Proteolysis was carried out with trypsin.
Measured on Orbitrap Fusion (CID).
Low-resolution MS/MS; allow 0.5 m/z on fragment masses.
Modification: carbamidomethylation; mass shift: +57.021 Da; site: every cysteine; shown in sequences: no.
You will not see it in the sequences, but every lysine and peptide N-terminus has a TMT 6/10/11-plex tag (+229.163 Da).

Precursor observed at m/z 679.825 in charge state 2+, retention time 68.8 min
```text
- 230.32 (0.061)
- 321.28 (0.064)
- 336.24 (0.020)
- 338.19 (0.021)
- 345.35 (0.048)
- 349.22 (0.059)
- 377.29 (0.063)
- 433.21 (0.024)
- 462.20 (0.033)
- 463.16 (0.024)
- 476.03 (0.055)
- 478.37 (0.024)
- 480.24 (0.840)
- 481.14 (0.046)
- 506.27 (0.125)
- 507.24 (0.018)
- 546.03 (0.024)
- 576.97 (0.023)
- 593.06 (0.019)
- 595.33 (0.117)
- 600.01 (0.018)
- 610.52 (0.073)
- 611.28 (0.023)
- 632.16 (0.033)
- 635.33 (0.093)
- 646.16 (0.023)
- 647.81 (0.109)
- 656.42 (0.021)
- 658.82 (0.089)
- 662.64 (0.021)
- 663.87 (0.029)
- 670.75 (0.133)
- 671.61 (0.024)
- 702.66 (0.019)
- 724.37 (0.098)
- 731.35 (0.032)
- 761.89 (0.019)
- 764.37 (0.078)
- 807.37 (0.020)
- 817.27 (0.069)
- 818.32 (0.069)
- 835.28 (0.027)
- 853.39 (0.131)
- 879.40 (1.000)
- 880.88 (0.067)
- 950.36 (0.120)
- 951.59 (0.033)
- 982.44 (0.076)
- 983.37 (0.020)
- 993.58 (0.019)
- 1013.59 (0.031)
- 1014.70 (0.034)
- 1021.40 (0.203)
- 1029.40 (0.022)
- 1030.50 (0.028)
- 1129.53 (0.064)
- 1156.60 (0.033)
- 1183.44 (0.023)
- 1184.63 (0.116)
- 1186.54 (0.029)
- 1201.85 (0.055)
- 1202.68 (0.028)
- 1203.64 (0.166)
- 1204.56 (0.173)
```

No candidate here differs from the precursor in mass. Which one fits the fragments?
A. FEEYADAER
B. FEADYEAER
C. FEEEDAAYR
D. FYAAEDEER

FEEEDAAYR, listed as C.

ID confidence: 99%
Annotated peaks: 879.40 is b5, 480.24 is y4, 1021.40 is b7, 670.75 is p-18^2, 853.39 is y7, 506.27 is b2, 950.36 is b6, 595.33 is y5, 1184.63 is b8, 724.37 is y6, 635.33 is b3, 764.37 is b4, 982.44 is y8, 377.29 is b1, 349.22 is a1, 481.14 is y4 M+1, 835.28 is y7-18, 478.37 is a2, 338.19 is y2, 983.37 is y8 M+1, 507.24 is b2 M+1